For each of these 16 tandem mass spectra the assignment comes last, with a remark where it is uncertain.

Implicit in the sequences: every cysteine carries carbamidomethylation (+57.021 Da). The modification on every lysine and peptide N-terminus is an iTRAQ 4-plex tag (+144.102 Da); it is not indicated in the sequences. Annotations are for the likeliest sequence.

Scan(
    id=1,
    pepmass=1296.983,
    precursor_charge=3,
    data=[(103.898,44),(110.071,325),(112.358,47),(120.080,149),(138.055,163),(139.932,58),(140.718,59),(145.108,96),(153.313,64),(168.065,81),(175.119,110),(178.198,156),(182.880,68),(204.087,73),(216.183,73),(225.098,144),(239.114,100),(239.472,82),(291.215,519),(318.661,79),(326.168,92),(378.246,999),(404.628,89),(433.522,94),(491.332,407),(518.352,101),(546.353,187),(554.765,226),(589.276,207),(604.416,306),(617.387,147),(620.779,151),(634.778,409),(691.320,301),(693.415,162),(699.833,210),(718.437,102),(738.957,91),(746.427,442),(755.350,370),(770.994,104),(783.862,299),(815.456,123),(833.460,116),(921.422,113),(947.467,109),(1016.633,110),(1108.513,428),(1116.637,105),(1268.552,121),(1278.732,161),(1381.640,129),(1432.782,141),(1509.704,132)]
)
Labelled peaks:
- y1 +K, 291.215
- y2 +S, 378.246
- y3 +I, 491.332
- y4 +L, 604.416
- b2 +KE, 546.353
- b3 +A, 617.387
- b4 +E, 746.427
- b5 +S, 833.460
- b7 +CD, 1108.513
- b7(2+), 554.765
- b8 +C, 1268.552
- b8(2+), 634.778
- b9 +L, 1381.640
- b9(2+), 691.320
- b10 +Q, 1509.704
- b10(2+), 755.350
- b11(2+) +G, 783.862
- b13(2+) +FQ, 921.422
- b5-H2O, 815.456
- a2, 518.352
- a4, 718.437
- internal-HS, 225.098
- internal-TH, 239.114
- Imm-H, 110.071
- Imm-F, 120.080
- whole tag, 145.108
Top hit: KEAESCDCLQGFQLTHSLGGGTGSGM[+15.9949]GTLLISK at M+1, 85%

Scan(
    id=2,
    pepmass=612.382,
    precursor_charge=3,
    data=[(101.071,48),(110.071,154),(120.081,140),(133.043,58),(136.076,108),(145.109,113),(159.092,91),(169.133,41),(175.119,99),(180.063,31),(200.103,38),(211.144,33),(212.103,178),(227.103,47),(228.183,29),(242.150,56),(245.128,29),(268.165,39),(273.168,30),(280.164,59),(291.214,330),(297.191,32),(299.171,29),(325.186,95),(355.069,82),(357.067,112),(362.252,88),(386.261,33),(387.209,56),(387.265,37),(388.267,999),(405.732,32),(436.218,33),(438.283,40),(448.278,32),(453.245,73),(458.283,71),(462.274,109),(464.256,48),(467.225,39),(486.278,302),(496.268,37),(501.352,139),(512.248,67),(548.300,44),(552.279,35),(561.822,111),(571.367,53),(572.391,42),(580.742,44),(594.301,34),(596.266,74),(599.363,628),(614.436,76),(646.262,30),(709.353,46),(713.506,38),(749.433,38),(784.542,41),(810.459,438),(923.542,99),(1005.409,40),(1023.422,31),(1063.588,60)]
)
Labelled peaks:
- y1 +K, 291.214
- y2 +P, 388.267
- y3 +L, 501.352
- y4 +L, 614.436
- y5 +V, 713.506
- y6 +A, 784.542
- b1 +Q, 273.168
- b3 +GG, 387.209
- b4 +V, 486.278
- b5 +L, 599.363
- b7 +PN, 810.459
- b8 +I, 923.542
- a4, 458.283
- a5, 571.367
- internal-QA, 200.103
- internal-LP, 211.144
- internal-PN, 212.103
- internal-IQ, 242.150
- internal-QAV, 299.171
- internal-LPN, 325.186
- internal-PNIQ, 453.245
- Imm-Q, 101.071
- whole tag, 145.109
Top hit: QGGVLPNIQAVLLPK, 99%

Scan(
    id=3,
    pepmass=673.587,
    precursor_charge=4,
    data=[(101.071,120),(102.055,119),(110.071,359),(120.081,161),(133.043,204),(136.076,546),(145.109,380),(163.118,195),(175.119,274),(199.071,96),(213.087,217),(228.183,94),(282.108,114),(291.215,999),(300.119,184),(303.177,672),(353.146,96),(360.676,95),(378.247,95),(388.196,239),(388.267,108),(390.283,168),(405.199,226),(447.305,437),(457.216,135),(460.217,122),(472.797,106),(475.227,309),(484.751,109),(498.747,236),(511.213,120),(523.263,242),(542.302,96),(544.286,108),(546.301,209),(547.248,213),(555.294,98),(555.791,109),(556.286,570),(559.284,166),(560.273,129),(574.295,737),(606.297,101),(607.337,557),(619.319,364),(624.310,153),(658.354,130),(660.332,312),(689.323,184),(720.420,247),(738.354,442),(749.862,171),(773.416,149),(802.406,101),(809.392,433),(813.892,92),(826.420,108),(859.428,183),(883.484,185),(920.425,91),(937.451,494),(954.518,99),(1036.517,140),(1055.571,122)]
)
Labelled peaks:
- y1 +K, 291.215
- y2 +V, 390.283
- y3 +G, 447.305
- y4 +C, 607.337
- y5 +L, 720.420
- y6 +Y, 883.484
- y7 +A, 954.518
- y8 +T, 1055.571
- b3 +TYN, 523.263
- b4 +T, 624.310
- b5 +N, 738.354
- b6 +A, 809.392
- b7 +Q, 937.451
- b8 +V, 1036.517
- y9-NH3(2+), 555.294
- b4-H2O, 606.297
- b7-NH3, 920.425
- internal-PDS-H2O, 282.108
- internal-PDS, 300.119
- Imm-Q, 101.071
- Imm-C(cam), 133.043
- Imm-Y, 136.076
- whole tag, 145.109
- y9-NH3(2+) isotope, 555.791
Top hit: TYNTNAQVPDSAGTATAYLCGVK at M+1, 99%

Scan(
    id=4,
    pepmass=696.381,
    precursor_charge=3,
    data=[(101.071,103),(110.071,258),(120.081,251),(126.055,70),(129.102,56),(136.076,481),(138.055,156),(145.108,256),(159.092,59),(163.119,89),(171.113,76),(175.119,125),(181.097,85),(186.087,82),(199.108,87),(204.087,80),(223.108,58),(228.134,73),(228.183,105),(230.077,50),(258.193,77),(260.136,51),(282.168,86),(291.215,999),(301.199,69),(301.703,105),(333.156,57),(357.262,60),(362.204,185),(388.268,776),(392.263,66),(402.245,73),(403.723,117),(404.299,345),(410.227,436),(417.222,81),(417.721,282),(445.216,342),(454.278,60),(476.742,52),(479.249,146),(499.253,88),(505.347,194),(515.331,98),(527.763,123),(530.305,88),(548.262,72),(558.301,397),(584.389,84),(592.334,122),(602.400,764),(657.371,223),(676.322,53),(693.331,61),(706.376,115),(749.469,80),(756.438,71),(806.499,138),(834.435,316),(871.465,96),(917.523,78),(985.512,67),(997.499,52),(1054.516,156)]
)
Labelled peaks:
- y1 +K, 291.215
- y2 +I, 404.299
- y3 +T, 505.347
- y4 +P, 602.400
- y4(2+), 301.703
- y5 +F, 749.469
- b1 +H, 282.168
- b2 +Q, 410.227
- b3 +S[-18.0106], 479.249
- b4 +L, 592.334
- b6 +GG, 706.376
- b7 +Q, 834.435
- b7(2+), 417.721
- b8 +Y, 997.499
- b8(2+), 499.253
- b9 +G, 1054.516
- b9(2+), 527.763
- y4-H2O, 584.389
- y7-NH3, 917.523
- internal-LG, 171.113
- internal-PT-H2O, 181.097
- internal-GQ, 186.087
- internal-PT, 199.108
- internal-VQ, 228.134
- internal-QGF, 333.156
- Imm-Q, 101.071
- Imm-H, 110.071
- Imm-F, 120.081
- Imm-Y, 136.076
- whole tag, 145.108
Top hit: HQS[-18.0106]LGGQYGVQGFPTIK, 80%

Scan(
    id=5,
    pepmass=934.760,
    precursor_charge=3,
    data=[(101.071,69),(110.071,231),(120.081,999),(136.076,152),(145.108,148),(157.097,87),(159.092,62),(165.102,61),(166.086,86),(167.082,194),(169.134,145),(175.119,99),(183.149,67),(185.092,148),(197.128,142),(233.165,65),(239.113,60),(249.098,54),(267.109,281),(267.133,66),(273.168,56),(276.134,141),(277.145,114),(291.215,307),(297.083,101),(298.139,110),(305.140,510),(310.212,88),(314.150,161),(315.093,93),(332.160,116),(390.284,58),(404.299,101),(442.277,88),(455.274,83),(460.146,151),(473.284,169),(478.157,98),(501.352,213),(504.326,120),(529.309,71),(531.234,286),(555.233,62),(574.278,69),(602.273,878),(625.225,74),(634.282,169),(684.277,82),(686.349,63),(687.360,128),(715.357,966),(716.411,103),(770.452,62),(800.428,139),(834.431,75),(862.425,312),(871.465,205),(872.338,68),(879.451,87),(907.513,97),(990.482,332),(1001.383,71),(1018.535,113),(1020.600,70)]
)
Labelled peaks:
- y1 +F, 166.086
- y2 +T, 267.133
- y5 +HET, 634.282
- b1 +C, 305.140
- b3 +PE, 531.234
- b4 +A, 602.273
- b5 +L, 715.357
- b6 +F, 862.425
- b7 +Q, 990.482
- a1, 277.145
- a4, 574.278
- a5, 687.360
- a6, 834.431
- internal-PS-CO, 157.097
- internal-PS-H2O, 167.082
- internal-PS, 185.092
- internal-HE-CO, 239.113
- internal-HE-H2O, 249.098
- internal-HE, 267.109
- internal-FQ, 276.134
- internal-PEA, 298.139
- internal-PSF-H2O, 314.150
- internal-PSF, 332.160
- internal-PEALFQ, 686.349
- Imm-Q, 101.071
- Imm-H, 110.071
- Imm-F, 120.081
- whole tag, 145.108
Top hit: CPEALFQPSFLGMESCGIHETTF, 90%

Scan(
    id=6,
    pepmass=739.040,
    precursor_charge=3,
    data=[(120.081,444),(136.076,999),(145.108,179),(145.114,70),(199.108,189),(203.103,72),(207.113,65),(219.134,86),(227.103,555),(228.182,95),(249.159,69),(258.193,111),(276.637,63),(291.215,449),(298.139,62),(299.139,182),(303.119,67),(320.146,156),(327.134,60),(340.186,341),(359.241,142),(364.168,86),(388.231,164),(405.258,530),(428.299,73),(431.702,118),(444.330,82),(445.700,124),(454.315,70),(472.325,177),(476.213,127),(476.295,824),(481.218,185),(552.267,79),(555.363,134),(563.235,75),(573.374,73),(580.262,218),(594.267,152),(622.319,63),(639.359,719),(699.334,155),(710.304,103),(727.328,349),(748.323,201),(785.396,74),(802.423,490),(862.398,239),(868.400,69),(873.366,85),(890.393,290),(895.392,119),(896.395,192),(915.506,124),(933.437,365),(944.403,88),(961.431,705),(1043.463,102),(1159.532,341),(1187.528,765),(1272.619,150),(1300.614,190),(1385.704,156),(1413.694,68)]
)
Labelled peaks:
- y1 +K, 291.215
- y2 +N, 405.258
- y3 +A, 476.295
- y4 +Y, 639.359
- y5 +Y, 802.423
- y6 +L, 915.506
- y2-NH3, 388.231
- y5-NH3, 785.396
- internal-YY-CO, 299.139
- internal-YY, 327.134
- Imm-F, 120.081
- Imm-Y, 136.076
- whole tag, 145.108
Top hit: HPYFYAPELLYYANK plus a potassium ion in place of a proton (+37.956 Da), site not determined, 90%

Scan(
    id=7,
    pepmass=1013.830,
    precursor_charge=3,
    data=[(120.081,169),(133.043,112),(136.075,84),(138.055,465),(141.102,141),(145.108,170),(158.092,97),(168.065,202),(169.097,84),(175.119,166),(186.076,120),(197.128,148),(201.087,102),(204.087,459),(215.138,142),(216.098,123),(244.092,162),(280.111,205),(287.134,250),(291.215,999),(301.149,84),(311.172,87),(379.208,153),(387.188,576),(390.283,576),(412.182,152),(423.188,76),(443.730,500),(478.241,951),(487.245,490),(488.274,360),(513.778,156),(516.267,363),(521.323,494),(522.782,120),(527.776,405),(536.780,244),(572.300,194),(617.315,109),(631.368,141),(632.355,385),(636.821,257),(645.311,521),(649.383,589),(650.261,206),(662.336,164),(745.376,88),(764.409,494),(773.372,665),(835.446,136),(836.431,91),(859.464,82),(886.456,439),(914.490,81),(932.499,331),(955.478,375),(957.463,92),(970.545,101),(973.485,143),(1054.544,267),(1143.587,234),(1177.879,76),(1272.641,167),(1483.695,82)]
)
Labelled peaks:
- y1 +K, 291.215
- y2 +V, 390.283
- y3 +M, 521.323
- y4 +Q, 649.383
- y5 +N[+0.9840], 764.409
- y6 +A, 835.446
- y7 +P, 932.499
- b2 +AY, 379.208
- b3 +H, 516.267
- b4 +E, 645.311
- b5 +Q, 773.372
- b5(2+), 387.188
- b6 +L, 886.456
- b6(2+), 443.730
- b7 +S, 973.485
- b7(2+), 487.245
- b8(2+) +V, 536.780
- b9 +A, 1143.587
- b9(2+), 572.300
- b10 +E, 1272.641
- b10(2+), 636.821
- b14(2+), 836.431
- y4-H2O, 631.368
- y4-NH3, 632.355
- b7-H2O, 955.478
- b7-H2O(2+), 478.241
- b8-H2O, 1054.544
- b8-H2O(2+), 527.776
- a3, 488.274
- a4, 617.315
- a5, 745.376
- internal-PA-CO, 141.102
- internal-PA, 169.097
- internal-IT-H2O, 197.128
- internal-AE, 201.087
- internal-IT, 215.138
- internal-TN, 216.098
- internal-N[+0.9840]Q, 244.092
- internal-TNA, 287.134
- internal-PAN[+0.9840]Q, 412.182
- Imm-F, 120.081
- Imm-C(cam), 133.043
- Imm-Y, 136.075
- whole tag, 145.108
Top hit: AYHEQLSVAEITNACFEPAN[+0.9840]QMVK, 99%

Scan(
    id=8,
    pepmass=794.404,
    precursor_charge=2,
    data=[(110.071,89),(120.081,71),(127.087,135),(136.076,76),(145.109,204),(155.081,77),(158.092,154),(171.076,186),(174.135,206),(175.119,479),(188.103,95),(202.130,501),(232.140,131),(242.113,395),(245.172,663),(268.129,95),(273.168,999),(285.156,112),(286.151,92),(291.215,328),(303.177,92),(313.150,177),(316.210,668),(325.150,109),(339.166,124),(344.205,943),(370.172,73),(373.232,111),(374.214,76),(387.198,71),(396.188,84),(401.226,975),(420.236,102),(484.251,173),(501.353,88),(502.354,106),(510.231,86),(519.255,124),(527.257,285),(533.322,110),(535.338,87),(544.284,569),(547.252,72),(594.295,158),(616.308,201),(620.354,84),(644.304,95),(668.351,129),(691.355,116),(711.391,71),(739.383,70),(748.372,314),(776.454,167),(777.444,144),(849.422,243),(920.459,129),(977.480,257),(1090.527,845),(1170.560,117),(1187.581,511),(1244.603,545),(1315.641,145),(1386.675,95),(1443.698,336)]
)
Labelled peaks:
- y1 +R, 175.119
- y2 +G, 232.140
- y3 +A, 303.177
- y4 +A, 374.214
- y6 +P[+15.9949]G, 544.284
- y7 +F, 691.355
- y8 +G, 748.372
- y9 +T, 849.422
- y10 +A, 920.459
- y11 +G, 977.480
- y12 +P[+15.9949], 1090.527
- y13 +P, 1187.581
- y13(2+), 594.295
- y14 +G, 1244.603
- y15 +A, 1315.641
- y16 +A, 1386.675
- b1 +G, 202.130
- b2 +A, 273.168
- b3 +A, 344.205
- b4 +G, 401.226
- b7 +PP[+15.9949]G, 668.351
- b8 +A, 739.383
- y1-NH3, 158.092
- y3-NH3, 286.151
- y6-NH3, 527.257
- y13-NH3, 1170.560
- a1, 174.135
- a2, 245.172
- a3, 316.210
- a4, 373.232
- a8, 711.391
- internal-GP-CO, 127.087
- internal-GP, 155.081
- internal-P[+15.9949]G, 171.076
- internal-P[+15.9949]GA, 242.113
- internal-GPP[+15.9949], 268.129
- internal-P[+15.9949]GAA, 313.150
- internal-GPP[+15.9949]G, 325.150
- internal-AGPP[+15.9949], 339.166
- internal-P[+15.9949]GAAG, 370.172
- internal-P[+15.9949]GATGF, 547.252
- Imm-F, 120.081
- whole tag, 145.109
Top hit: GAAGPP[+15.9949]GATGFP[+15.9949]GAAGR, 75%

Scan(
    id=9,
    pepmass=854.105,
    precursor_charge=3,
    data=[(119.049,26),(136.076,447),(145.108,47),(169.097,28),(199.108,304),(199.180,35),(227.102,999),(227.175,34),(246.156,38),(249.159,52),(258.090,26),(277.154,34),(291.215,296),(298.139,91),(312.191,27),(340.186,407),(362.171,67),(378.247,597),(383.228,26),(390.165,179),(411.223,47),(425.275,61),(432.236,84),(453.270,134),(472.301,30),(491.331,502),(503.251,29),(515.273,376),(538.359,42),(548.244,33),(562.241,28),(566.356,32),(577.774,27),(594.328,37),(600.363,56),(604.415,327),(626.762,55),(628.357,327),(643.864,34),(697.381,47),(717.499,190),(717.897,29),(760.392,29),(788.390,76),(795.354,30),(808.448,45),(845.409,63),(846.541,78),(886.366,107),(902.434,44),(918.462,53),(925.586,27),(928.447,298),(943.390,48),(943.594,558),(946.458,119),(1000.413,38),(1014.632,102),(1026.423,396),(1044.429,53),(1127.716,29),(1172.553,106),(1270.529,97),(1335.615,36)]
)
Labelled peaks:
- y1 +K, 291.215
- y2 +S, 378.247
- y3 +L, 491.331
- y4 +I, 604.415
- y5 +I, 717.499
- y6 +E, 846.541
- y7 +P, 943.594
- y7(2+), 472.301
- y8 +A, 1014.632
- y9 +L, 1127.716
- b1 +T, 246.156
- b2 +W, 432.236
- b5 +T[+79.9663]LC, 886.366
- b6 +G, 943.390
- b7 +T, 1044.429
- b9 +PE, 1270.529
- y7-H2O, 925.586
- b3-H3PO4, 515.273
- b4-H3PO4, 628.357
- b5-H3PO4, 788.390
- b6-H3PO4, 845.409
- b7-H3PO4, 946.458
- b7-H2O, 1026.423
- b9-H3PO4, 1172.553
- b10-H3PO4, 1335.615
- internal-AP, 169.097
- internal-TP, 199.108
- internal-II-CO, 199.180
- internal-PE, 227.102
- internal-II, 227.175
- internal-YL-CO, 249.159
- internal-YL, 277.154
- internal-APE, 298.139
- internal-PEI, 340.186
- internal-PEY, 390.165
- internal-LAPE, 411.223
- internal-PEII, 453.270
- internal-PEYL, 503.251
- internal-PEIIL, 566.356
- Imm-Y, 136.076
- whole tag, 145.108
Top hit: TWT[+79.9663]LCGTPEYLAPEIILSK, 99%

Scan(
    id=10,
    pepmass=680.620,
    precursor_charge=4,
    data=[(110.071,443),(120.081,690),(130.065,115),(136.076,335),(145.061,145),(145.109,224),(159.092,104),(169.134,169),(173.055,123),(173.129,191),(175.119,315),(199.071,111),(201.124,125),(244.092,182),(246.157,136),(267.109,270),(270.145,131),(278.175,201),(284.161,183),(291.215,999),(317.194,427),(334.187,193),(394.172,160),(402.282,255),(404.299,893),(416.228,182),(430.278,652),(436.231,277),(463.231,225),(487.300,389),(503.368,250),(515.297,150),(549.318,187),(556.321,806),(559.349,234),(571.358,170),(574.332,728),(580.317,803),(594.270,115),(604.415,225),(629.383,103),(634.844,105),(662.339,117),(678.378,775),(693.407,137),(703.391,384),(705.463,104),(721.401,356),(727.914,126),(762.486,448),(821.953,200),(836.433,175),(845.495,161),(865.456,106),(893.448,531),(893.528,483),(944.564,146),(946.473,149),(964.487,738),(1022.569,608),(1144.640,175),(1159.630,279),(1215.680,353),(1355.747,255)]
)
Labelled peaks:
- y1 +K, 291.215
- y2 +I, 404.299
- y3 +V, 503.368
- y4 +T, 604.415
- y5 +T, 705.463
- y6 +G, 762.486
- y7 +M, 893.528
- y8 +E, 1022.569
- y9 +H, 1159.630
- y9(2+), 580.317
- y11 +PV, 1355.747
- y11(2+), 678.378
- y12(2+) +V, 727.914
- y14(2+) +ST, 821.953
- b1 +T, 246.157
- b2 +A, 317.194
- b3 +I, 430.278
- b4 +G, 487.300
- b5 +S, 574.332
- b6 +F, 721.401
- b7 +N[+0.9840], 836.433
- b8 +G, 893.448
- b9 +A, 964.487
- b5-H2O, 556.321
- b6-H2O, 703.391
- b9-H2O, 946.473
- a3, 402.282
- a6, 693.407
- a8, 865.456
- internal-GS, 145.061
- internal-N[+0.9840]G, 173.055
- internal-LS-CO, 173.129
- internal-LS, 201.124
- internal-N[+0.9840]GA, 244.092
- internal-HE, 267.109
- internal-PVH, 334.187
- internal-PVHE, 463.231
- internal-PVHEM, 594.270
- Imm-H, 110.071
- Imm-F, 120.081
- whole tag, 145.109
Top hit: TAIGSFN[+0.9840]GALSTVPVHEMGTTVIK, 98%

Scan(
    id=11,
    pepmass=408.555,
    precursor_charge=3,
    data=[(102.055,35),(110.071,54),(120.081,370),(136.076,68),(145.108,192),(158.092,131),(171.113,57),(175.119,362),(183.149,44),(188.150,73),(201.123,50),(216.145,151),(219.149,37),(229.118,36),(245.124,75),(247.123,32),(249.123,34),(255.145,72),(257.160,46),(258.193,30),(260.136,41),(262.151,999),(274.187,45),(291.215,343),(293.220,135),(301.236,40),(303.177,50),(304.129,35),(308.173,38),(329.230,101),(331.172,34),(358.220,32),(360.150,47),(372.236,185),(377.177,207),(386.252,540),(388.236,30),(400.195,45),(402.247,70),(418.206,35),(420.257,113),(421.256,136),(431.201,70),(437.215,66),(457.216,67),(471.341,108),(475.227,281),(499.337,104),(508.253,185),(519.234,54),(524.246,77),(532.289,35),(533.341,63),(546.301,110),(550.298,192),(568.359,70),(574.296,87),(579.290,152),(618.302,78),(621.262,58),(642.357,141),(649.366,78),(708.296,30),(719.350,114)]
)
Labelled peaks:
- y1 +R, 175.119
- y2 +S, 262.151
- y3 +N[+0.9840], 377.177
- y4 +F, 524.246
- b1 +A, 216.145
- b2 +L, 329.230
- b3 +G, 386.252
- b4 +L, 499.337
- y1-NH3, 158.092
- y2-NH3, 245.124
- y3-NH3, 360.150
- y5-NH3, 621.262
- y6-NH3, 708.296
- b5-H2O, 568.359
- a1, 188.150
- a2, 301.236
- a4, 471.341
- internal-LG, 171.113
- internal-LS, 201.123
- Imm-F, 120.081
- whole tag, 145.108
Top hit: ALGLSNFN[+0.9840]SR, 99%

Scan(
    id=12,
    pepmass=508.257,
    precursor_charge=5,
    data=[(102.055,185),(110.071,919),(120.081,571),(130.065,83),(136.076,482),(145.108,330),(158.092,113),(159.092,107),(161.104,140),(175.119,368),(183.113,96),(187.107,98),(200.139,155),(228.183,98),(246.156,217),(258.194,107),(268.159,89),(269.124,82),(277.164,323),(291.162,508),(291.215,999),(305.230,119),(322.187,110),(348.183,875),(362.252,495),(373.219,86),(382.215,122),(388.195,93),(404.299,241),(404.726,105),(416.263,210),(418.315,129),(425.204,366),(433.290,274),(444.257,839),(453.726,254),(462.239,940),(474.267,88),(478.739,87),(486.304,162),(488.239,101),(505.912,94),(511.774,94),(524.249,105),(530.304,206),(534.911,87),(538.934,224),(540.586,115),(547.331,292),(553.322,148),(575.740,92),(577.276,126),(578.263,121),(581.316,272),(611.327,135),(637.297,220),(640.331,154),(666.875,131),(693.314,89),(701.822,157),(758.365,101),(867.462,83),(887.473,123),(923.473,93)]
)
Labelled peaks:
- y1 +K, 291.215
- y2 +A, 362.252
- y3 +A, 433.290
- y4 +N, 547.331
- y10(2+), 637.297
- y11(2+) +E, 701.822
- y12(2+) +L, 758.365
- b1 +L, 258.194
- b3 +GE, 444.257
- b4 +H, 581.316
- b4(2+), 291.162
- b5(2+) +N, 348.183
- b6(2+) +I, 404.726
- b7 +D, 923.473
- b7(2+), 462.239
- b8(2+) +V, 511.774
- y4-NH3, 530.304
- y11-NH3(2+), 693.314
- b7-NH3(2+), 453.726
- a3, 416.263
- a4, 553.322
- Imm-E, 102.055
- Imm-H, 110.071
- Imm-F, 120.081
- whole tag, 145.108
Top hit: LGEHNIDVLEGNEQFINAAK plus a calcium ion in place of two protons (+37.947 Da), site not determined, 90%

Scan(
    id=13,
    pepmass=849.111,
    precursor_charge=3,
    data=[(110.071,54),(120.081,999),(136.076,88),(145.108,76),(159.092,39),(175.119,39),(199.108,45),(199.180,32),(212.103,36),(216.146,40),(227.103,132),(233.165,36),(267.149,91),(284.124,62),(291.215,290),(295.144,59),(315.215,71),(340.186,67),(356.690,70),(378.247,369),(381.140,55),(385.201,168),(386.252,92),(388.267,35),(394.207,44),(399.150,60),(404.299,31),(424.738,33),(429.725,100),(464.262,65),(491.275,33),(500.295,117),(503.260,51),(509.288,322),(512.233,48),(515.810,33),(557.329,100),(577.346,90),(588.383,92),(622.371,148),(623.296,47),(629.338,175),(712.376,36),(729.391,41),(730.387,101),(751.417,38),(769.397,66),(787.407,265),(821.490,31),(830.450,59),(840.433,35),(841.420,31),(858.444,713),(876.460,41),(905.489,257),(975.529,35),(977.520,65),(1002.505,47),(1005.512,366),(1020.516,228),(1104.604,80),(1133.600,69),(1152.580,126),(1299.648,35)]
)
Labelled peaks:
- y1 +K, 291.215
- y2 +S, 378.247
- y3 +M, 509.288
- y4 +I, 622.371
- y5 +E, 751.417
- y6(2+) +P, 424.738
- y7 +G, 905.489
- y8 +N[+0.9840], 1020.516
- y9 +I, 1133.600
- b1 +A, 216.146
- b2 +V, 315.215
- b3 +A, 386.252
- b4 +N, 500.295
- b5 +E, 629.338
- b6 +T, 730.387
- b7 +G, 787.407
- b8 +A, 858.444
- b9 +F, 1005.512
- b10 +F, 1152.580
- b11 +F, 1299.648
- y3-H2O, 491.275
- y6-H2O, 830.450
- y8-H2O, 1002.505
- b6-H2O, 712.376
- b7-H2O, 769.397
- b8-H2O, 840.433
- b8-NH3, 841.420
- a9, 977.520
- internal-PE-CO, 199.108
- internal-PE, 227.103
- internal-FF-CO, 267.149
- internal-GPE, 284.124
- internal-FF, 295.144
- internal-PEI, 340.186
- internal-N[+0.9840]GPE, 399.150
- Imm-F, 120.081
- whole tag, 145.108
Top hit: AVANETGAFFFLIN[+0.9840]GPEIMSK, 90%

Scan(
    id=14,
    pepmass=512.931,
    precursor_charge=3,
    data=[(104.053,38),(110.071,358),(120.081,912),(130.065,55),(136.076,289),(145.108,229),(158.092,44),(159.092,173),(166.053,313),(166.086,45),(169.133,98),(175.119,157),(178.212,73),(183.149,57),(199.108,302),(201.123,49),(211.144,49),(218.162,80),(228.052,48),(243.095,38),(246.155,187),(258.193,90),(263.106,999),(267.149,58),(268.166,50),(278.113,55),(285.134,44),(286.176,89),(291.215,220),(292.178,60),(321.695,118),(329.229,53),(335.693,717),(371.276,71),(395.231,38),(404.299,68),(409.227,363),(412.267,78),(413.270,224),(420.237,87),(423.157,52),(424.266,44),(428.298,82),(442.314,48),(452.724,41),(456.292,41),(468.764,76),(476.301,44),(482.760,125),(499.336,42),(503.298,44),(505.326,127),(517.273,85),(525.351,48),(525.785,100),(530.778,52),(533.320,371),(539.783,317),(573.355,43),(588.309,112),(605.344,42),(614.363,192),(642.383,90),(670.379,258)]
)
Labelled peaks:
- y1 +M[+15.9949], 166.053
- y2 +P, 263.106
- b1 +F, 292.178
- b3 +AG, 420.237
- b4 +L, 533.320
- b5 +H, 670.379
- b5(2+), 335.693
- b6(2+) +F, 409.227
- b7(2+) +F, 482.760
- b8(2+) +N, 539.783
- b9(2+) +P, 588.309
- y2-CH4SO, 199.108
- y4-CH4SO, 395.231
- b8-H2O(2+), 530.778
- a4, 505.326
- a5, 642.383
- internal-HF, 285.134
- Imm-M, 104.053
- Imm-H, 110.071
- Imm-F, 120.081
- whole tag, 145.108
Top hit: FAGLHFFNPVPM[+15.9949], 98%

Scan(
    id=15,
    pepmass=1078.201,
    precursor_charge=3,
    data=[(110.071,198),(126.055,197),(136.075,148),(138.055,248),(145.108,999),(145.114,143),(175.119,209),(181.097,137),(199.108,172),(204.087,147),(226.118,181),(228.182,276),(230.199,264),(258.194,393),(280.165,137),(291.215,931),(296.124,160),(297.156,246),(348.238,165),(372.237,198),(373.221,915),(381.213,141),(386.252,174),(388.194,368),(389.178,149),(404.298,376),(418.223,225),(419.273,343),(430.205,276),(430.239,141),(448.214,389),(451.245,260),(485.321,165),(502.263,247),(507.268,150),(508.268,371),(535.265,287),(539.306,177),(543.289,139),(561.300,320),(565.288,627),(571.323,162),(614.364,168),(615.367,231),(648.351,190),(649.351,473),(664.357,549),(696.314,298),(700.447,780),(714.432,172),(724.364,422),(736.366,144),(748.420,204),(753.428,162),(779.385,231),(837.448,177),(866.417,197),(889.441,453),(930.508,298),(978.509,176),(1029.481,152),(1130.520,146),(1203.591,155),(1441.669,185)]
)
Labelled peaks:
- y1 +K, 291.215
- y2 +C, 451.245
- y3 +G, 508.268
- y4 +G, 565.288
- y5 +V, 664.357
- y6 +D, 779.385
- y7 +S, 866.417
- y8 +Y, 1029.481
- y9 +T, 1130.520
- y12 +PDV, 1441.669
- b1 +I, 258.194
- b2 +D, 373.221
- b4 +PT, 571.323
- b6-H2O, 753.428
- a1, 230.199
- Imm-Y, 136.075
- whole tag, 145.108
Top hit: IDPTVTMMQVEEKPDVTYSDVGGCK at M+1, 95%

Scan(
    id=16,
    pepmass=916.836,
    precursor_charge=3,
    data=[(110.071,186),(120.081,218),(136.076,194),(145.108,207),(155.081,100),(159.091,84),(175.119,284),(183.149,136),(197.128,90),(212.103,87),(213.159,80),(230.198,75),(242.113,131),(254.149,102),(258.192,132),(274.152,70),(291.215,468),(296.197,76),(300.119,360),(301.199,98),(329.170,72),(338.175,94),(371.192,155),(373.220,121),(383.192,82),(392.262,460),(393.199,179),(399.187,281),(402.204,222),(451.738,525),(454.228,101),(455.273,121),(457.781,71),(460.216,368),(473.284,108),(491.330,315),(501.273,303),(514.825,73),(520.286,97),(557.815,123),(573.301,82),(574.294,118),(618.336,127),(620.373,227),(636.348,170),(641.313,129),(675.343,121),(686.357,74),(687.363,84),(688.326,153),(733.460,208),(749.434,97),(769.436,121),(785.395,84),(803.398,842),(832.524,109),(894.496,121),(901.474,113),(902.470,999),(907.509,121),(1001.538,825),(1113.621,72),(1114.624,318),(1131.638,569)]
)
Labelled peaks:
- y1 +K, 291.215
- y2 +T, 392.262
- y3 +V, 491.330
- y4 +E, 620.373
- y5 +L, 733.460
- y6 +V, 832.524
- y9 +PSD, 1131.638
- b1 +L, 258.192
- b2 +N[+0.9840], 373.220
- b4 +SN, 574.294
- b5 +T, 675.343
- b6 +Q, 803.398
- b7 +V, 902.470
- b8 +V, 1001.538
- b9 +L, 1114.624
- y9-H2O, 1113.621
- b6-H2O, 785.395
- a1, 230.198
- internal-VL, 213.159
- internal-PSD, 300.119
- internal-PSDV, 399.187
- internal-PSDVLE, 641.313
- whole tag, 145.108
Top hit: LN[+0.9840]SNTQVVLLSATMPSDVLEVTK, 95%

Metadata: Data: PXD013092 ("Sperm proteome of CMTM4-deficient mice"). Sample origin: Mus musculus. Sample conditions: material: sperm; itraq mix: Cmtm4 knockout and wild type. Digestion of the proteins employed trypsin. For these measurements the instrument was Q Exactive.